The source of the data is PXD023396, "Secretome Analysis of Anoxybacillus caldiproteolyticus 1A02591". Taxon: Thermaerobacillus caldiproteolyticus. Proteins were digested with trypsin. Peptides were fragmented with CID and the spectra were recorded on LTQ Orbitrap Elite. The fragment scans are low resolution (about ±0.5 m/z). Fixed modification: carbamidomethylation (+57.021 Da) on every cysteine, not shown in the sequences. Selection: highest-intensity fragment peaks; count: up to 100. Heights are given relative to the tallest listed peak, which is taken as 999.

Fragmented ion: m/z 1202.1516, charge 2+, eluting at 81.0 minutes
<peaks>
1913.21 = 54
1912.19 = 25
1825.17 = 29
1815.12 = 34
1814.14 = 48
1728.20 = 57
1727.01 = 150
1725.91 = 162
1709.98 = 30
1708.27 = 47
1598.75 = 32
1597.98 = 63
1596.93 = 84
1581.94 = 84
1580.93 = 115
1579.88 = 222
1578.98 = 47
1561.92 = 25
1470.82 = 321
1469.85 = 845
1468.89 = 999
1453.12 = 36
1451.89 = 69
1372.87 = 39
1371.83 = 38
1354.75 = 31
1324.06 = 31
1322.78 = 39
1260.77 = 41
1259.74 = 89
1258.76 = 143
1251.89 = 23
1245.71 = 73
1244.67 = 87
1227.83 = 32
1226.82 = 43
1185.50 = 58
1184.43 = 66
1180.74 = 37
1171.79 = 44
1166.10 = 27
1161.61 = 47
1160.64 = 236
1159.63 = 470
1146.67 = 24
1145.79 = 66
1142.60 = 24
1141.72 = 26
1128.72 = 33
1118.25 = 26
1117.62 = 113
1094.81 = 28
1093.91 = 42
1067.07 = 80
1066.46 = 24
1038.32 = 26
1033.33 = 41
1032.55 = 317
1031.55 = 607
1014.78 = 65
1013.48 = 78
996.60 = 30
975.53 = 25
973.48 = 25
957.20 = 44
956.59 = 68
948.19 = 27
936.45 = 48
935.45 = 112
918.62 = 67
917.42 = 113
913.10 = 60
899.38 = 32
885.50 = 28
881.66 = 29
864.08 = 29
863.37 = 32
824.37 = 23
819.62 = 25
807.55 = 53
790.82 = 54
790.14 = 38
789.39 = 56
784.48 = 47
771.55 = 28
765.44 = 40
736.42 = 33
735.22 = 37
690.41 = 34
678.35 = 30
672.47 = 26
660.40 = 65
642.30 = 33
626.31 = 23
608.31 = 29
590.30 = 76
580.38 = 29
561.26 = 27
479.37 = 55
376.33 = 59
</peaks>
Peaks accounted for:
376.33	y(4)
561.26	b(6)-H2O
580.38	y(11)^2
590.30	y(6)
660.40	b(7)-H2O
672.47	y(7)-NH3
678.35	b(7)
789.39	b(8)-H2O
913.10	y(17)^2
917.42	b(9)-H2O
935.45	b(9)
936.45	b(9) M+1
956.59	y(18)^2
1013.48	y(10)-H2O
1031.55	y(10)
1067.07	y(20)^2
1141.72	y(11)-H2O
1159.63	y(11)
1160.64	y(11) M+1
1244.67	b(12)
1245.71	b(12) M+1
1258.76	y(12)
1259.74	y(12) M+1
1371.83	y(13)
1372.87	b(13)
1468.89	y(14)
1578.98	y(15)-H2O
1579.88	y(15)-NH3
1580.93	y(15)-NH3 M+1
1596.93	y(15)
1597.98	y(15) M+1
1725.91	y(16)
1727.01	y(16) M+1
1825.17	y(17)
1912.19	y(18)
Sequence: VATGYSVEQPIVKPNMVTITGAK
ID confidence: 0.99
Alternatives: nothing close
Molecular formula: C107H179N27O33S
Calculated monoisotopic mass: 2402.2879 Da
Share of listed intensity explained: 54%
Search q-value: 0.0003
From protein: YbbR domain-containing protein (HNR31_003069, A0A7V9Z908)
Residues: 154-176
Order not shown by the fragments: V1-T3, G4-Y5, P14-V17, T18-I19, T20-K23